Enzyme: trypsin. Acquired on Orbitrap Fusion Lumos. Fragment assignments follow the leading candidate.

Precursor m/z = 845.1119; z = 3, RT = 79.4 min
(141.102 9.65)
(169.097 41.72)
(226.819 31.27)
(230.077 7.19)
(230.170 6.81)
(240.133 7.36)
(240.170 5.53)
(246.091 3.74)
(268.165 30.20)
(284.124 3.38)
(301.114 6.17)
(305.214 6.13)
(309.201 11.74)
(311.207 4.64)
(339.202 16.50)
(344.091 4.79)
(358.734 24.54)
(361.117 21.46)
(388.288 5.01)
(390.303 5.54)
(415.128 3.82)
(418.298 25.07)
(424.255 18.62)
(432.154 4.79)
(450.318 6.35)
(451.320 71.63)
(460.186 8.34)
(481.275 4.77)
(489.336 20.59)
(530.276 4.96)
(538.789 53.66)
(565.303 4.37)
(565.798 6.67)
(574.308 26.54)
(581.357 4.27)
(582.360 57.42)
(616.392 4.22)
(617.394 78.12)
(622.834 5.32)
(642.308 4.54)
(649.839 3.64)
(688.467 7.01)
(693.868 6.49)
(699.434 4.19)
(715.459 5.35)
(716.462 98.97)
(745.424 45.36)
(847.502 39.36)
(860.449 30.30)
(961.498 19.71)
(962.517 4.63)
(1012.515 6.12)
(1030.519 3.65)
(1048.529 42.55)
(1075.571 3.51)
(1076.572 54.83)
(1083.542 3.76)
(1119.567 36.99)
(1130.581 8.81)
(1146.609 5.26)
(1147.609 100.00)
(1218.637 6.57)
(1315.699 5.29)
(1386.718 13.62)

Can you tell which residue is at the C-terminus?
Lysine [K].

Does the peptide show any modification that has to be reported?
Yes, report a TMTpro tag on the N-terminus and a TMTpro tag on K18.

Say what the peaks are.
451.320 is y1, 582.360 is y2, 745.424 is y3, 860.449 is y4, 961.498 is y5, 1048.529 is y6, 1119.567 is y7, 1218.637 is y8, 1386.718 is y10, 693.868 is y10 2+, 418.298 is b1, 489.336 is b2, 617.394 is b3, 716.462 is b4, 847.502 is b5, 1076.572 is b7, 1147.609 is b8, 1315.699 is b10, 1030.519 is y6-H2O, 699.434 is b4-NH3, 1130.581 is b8-NH3, 390.303 is a1, 688.467 is a4, 141.102 is int. AP-CO, 169.097 is int. AP, 230.077 is int. ND, 240.133 is int. APA, 246.091 is int. MN, 268.165 is int. PAV, 284.124 is int. DAP, 301.114 is int. NDA, 339.202 is int. APAV, 361.117 is int. MND, 432.154 is int. MNDA, 460.186 is int. VMND, 305.214 is cleaved tag

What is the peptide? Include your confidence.
[TMTpro]-IAQVMNDAPAVASTDYMK[TMTpro]
Confidence: 99%
Competing matches: none close

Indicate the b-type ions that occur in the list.
b1, b2, b3, b4, b5, b7, b8 and b10.

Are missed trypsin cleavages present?
There are none.